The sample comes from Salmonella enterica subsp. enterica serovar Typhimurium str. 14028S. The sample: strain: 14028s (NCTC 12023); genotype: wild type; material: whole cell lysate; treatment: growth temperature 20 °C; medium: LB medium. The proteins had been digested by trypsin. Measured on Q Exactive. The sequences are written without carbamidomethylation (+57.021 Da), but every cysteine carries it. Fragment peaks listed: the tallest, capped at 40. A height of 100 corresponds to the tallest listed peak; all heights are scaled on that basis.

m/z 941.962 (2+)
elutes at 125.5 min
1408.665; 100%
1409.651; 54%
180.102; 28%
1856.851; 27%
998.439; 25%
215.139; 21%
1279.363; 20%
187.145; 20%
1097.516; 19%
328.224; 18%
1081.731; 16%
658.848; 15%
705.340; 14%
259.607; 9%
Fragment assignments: y8 at 998.44 | y9 at 1097.52 | y12 at 1408.67 | b2 at 215.14 | b3 at 328.22 | a2 at 187.15
Potential peptides:
1) TIIM(ox)PVDVFEMELSDK	0.90
Modifications: oxidation on M4 | Calculated monoisotopic mass: 1881.9104 Da | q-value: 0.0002 | Order not shown by the fragments: T1-I2, P5-D7, F9-K16